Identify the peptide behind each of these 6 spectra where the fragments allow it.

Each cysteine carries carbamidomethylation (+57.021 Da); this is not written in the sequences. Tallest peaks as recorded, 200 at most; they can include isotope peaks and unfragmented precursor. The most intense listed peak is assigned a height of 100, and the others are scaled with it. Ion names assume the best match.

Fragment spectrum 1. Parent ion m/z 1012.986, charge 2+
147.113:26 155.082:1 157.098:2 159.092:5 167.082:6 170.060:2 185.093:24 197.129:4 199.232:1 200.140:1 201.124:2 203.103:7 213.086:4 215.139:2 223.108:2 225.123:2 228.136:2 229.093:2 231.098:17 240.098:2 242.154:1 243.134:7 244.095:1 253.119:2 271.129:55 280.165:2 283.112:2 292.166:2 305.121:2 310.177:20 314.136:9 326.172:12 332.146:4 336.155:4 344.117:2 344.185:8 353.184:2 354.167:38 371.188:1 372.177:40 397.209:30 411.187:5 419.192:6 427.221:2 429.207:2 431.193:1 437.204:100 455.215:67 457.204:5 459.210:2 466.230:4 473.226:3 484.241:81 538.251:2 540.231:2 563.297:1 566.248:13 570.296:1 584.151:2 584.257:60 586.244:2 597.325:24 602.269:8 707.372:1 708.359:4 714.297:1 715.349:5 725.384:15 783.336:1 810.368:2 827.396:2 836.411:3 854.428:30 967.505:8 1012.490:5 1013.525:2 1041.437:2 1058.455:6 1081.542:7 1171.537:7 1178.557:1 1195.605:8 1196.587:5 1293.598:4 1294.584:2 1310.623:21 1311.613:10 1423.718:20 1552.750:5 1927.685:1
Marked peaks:
147.113	y1
310.177	y2
397.209	y3
484.241	y4
597.325	y5
725.384	y6
854.428	y7
967.505	y8
1195.605	y10
1310.623	y11
1423.718	y12
1552.750	y13
827.396	y14(2+)
271.129	b2
372.177	b3
473.226	b4
602.269	b5
715.349	b6
1058.455	b9
292.166	y2-18
466.230	y4-18
707.372	y6-18
708.359	y6-17
836.411	y7-18
1293.598	y11-17
253.119	b2-18
354.167	b3-18
455.215	b4-18
584.257	b5-18
1041.437	b9-17
243.134	a2
344.185	a3
185.093	internal-TT-18
197.129	internal-LT-18
200.140	internal-NI-28
201.124	internal-IS
203.103	internal-TT
213.086	internal-TE-18
215.139	internal-LT
228.136	internal-NI
229.093	internal-NN
231.098	internal-TE
314.136	internal-TTE-18
332.146	internal-TTE
457.204	internal-IDNN
459.210	internal-TEID
Best candidate: [Formyl]-ELTTEIDNNIEQISSYK
Conf.: 0.90
Formula: C86H137N21O35
Cleavages seen: 14 of 16

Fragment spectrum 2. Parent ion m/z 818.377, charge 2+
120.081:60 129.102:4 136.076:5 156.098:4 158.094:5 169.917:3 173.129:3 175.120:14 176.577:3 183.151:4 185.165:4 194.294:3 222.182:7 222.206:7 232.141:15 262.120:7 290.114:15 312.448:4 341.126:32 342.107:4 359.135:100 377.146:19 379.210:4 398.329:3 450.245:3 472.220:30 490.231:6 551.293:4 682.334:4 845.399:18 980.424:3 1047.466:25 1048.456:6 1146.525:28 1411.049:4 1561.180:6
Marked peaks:
175.120	y1
232.141	y2
379.210	y3
450.245	y4
551.293	y5
682.334	y6
845.399	y7
1047.466	y9
1146.525	y10
290.114	b2
377.146	b3
490.231	b4
158.094	y1-17
359.135	b3-18
472.220	b4-18
262.120	a2
120.081	F immonium
136.076	Y immonium
Best candidate: [Formyl]-NFSLVSDYMTAFGR
Conf.: 0.85
Other contenders: other (prob. 0.15)
Formula: C73H106N18O23S
Cleavages seen: 11 of 13

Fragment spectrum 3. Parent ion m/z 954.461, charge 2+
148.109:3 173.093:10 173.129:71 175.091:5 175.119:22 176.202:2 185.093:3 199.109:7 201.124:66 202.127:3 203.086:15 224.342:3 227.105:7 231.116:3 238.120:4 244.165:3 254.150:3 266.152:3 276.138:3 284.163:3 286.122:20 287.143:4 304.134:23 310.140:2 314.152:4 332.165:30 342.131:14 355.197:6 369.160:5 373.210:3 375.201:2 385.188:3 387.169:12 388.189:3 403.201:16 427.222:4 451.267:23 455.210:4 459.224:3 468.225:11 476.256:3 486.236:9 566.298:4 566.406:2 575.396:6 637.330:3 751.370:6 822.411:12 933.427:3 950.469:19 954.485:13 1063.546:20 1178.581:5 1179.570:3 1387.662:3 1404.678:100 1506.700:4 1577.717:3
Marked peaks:
175.119	y1
451.267	y3
566.298	y4
637.330	y5
751.370	y6
822.411	y7
950.469	y8
1063.546	y9
1178.581	y10
1404.678	y12
201.124	b2
332.165	b3
403.201	b4
1387.662	y12-17
314.152	b3-18
385.188	b4-18
486.236	b5-18
173.129	a2
173.093	internal-AT
175.091	internal-MA-28
199.109	internal-TP
203.086	internal-MA
227.105	internal-PE
231.116	internal-VM
286.122	internal-MAT-18
304.134	internal-MAT
342.131	internal-PED
202.127	b2 iso1
Best candidate: TVMATPEDLQANADYIR
Conf.: 0.99
Formula: C81H130N22O29S
Cleavages seen: 13 of 16
Peptide ends: one end was not made by the enzyme

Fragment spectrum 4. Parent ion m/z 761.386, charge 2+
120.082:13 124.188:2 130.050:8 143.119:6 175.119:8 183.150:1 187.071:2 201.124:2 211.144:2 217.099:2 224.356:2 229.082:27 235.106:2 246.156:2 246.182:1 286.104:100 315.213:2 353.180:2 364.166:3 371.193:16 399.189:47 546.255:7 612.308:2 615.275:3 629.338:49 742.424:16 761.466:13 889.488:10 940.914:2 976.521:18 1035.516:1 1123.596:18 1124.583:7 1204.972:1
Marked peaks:
175.119	y1
246.156	y2
629.338	y6
742.424	y7
889.488	y8
976.521	y9
1123.596	y10
229.082	b2
286.104	b3
399.189	b4
546.255	b5
612.308	y6-17
615.275	b6-18
371.193	a4
183.150	internal-LP-28
187.071	internal-EG
211.144	internal-LP
120.082	F immonium
Best candidate: [Formyl]-AEGIFSFLPATNAR
Conf.: 0.90
Formula: C69H104N18O21
Cleavages seen: 9 of 13

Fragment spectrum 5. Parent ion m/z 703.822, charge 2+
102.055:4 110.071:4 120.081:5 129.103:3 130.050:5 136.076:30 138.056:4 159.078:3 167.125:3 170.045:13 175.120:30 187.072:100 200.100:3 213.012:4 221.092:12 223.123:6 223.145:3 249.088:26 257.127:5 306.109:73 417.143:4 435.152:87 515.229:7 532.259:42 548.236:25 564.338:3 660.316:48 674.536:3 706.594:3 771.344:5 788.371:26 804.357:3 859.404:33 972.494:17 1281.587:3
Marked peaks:
175.120	y1
532.259	y4
660.316	y6
788.371	y7
859.404	y8
972.494	y9
249.088	b2
306.109	b3
435.152	b4
548.236	b5
804.357	b8
515.229	y4-17
771.344	y7-17
417.143	b4-18
221.092	a2
159.078	internal-GE-28
187.072	internal-GE
257.127	internal-AQG
102.055	E immonium
136.076	Y immonium
Best candidate: [Formyl]-GYGELAQGAPMER
Conf.: 0.90
Formula: C59H91N17O21S
Cleavages seen: 9 of 12

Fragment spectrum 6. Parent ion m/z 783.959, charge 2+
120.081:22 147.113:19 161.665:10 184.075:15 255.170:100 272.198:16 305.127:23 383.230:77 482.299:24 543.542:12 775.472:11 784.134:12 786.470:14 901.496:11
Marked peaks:
147.113	y1
786.470	y7
901.496	y8
255.170	b2
383.230	b3
482.299	b4
Best candidate: [Formyl]-IIQVALDGLENILK
Conf.: 0.40
Other contenders: other (prob. 0.60)

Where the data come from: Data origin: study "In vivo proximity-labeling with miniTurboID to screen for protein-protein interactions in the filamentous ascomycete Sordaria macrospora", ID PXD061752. Source organism: Sordaria macrospora. Protease used: trypsin. What were the spectra measured on? Q Exactive HF. Fragment peaks have been charge-reduced to 1+ wherever their charge could be determined.